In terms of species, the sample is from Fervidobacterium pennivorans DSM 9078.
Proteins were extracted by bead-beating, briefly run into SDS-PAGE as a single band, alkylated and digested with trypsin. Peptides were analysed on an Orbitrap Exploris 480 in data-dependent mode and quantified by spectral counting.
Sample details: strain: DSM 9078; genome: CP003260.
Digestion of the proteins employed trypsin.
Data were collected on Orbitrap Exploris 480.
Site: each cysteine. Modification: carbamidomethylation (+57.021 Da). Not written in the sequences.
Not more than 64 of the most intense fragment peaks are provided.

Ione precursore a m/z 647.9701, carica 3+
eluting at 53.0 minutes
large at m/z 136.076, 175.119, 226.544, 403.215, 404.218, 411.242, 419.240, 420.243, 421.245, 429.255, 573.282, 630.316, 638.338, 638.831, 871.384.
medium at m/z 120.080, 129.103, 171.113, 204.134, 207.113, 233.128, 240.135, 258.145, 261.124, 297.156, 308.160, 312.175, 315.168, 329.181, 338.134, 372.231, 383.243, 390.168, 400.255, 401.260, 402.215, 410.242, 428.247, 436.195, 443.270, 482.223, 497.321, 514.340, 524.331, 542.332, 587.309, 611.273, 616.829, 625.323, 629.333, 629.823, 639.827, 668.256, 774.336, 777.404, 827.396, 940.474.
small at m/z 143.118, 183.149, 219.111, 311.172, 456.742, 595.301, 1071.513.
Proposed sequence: KKEYDIYMPYEYDGK (prob. 99%)
Precursor error: +1.0 ppm
Backbone bonds with an ion: 8 of 14
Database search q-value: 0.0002
Protein: Methyl-accepting chemotaxis protein (Ferpe_0367, H9UAG4)
Species: Fervidobacterium pennivorans
Precursor neutral mass: 1940.888 Da
Order not shown by the fragments: E3-I6, Y12-D13, G14-K15
Fragment assignments:
mz,ion
129.103,b2²⁺
136.076,imm Y
204.134,y2
436.195,y7²⁺
482.223,y4
611.273,y5
774.336,y6
777.404,b6
871.384,y7
940.474,b7
1071.513,b8